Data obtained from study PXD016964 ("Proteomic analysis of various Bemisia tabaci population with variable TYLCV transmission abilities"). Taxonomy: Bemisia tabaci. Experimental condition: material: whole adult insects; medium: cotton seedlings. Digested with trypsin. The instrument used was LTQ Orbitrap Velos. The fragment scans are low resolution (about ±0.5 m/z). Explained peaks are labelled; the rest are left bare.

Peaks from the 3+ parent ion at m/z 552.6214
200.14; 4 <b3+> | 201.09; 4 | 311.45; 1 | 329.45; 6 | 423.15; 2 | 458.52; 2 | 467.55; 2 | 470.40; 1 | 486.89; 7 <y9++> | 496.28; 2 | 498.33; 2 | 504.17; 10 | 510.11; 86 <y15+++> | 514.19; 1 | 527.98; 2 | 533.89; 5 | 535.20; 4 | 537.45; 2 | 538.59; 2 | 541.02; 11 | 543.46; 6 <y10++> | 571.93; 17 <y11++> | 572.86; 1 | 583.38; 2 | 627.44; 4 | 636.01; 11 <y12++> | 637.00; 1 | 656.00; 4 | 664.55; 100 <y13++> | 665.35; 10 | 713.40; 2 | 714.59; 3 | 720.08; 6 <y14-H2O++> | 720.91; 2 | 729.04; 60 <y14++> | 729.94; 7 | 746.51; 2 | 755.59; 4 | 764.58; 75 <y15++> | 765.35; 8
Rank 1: GAAEGQGLGNAFLSHVK
Confidence in the match: 99%
Competing matches: none
Modifications: none | Chemical formula: C72H114N22O23 | Error: -0.2 ppm | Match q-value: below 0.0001 | From protein: Obg-like ATPase 1 (BEMITA_LOCUS12473, A0A9P0F9Q9) | Residues: 98-114 | Neutral mass: 1654.842 Da | Stretches of unproven order: G1-A2, G9-K17